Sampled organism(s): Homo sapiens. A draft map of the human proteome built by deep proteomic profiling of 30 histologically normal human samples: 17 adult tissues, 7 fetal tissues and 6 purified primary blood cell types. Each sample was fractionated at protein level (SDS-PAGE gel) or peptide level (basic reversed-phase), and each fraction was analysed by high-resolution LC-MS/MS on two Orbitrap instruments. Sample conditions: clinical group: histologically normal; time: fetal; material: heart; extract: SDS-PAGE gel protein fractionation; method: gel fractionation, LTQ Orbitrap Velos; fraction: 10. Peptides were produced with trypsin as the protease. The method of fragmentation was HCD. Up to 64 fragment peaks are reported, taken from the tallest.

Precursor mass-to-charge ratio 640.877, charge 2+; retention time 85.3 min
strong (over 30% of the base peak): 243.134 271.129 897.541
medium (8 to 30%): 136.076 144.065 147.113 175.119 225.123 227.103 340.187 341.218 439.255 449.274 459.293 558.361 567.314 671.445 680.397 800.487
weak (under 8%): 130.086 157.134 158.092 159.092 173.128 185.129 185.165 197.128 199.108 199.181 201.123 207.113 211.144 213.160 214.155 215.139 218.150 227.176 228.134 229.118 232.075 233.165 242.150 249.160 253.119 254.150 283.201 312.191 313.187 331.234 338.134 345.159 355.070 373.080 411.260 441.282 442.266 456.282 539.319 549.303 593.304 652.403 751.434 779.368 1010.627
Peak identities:
147.113	y1
218.150	y2
331.234	y3
459.293	y4
558.361	y5
671.445	y6
800.487	y7
897.541	y8
449.274	y8++
1010.627	y9
271.129	b2
130.086	y1-NH3
201.123	y2-NH3
441.282	y4-H2O
442.266	y4-NH3
253.119	b2-H2O
144.065	a1
243.134	a2
157.134	internal-LA-CO
185.129	internal-LA
185.165	internal-VI-CO
199.108	internal-PE-CO
211.144	internal-IP
213.160	internal-VI
214.155	internal-QL-CO
227.103	internal-PE
228.134	internal-VQ
242.150	internal-QL
313.187	internal-QLA
340.187	internal-IPE
341.218	internal-LVQ
439.255	internal-VIPE
567.314	internal-PELVQ
680.397	internal-PELVQL
Assignment: [Acetyl]-EVIPELVQLAK
Match probability: 0.99
Monoisotopic mass: 1279.7388 Da
Share of listed intensity explained: 77%
Cleavages seen: 9 of 10
Measured neutral mass: 1279.739 Da
Residues the ladder does not order: E1-V2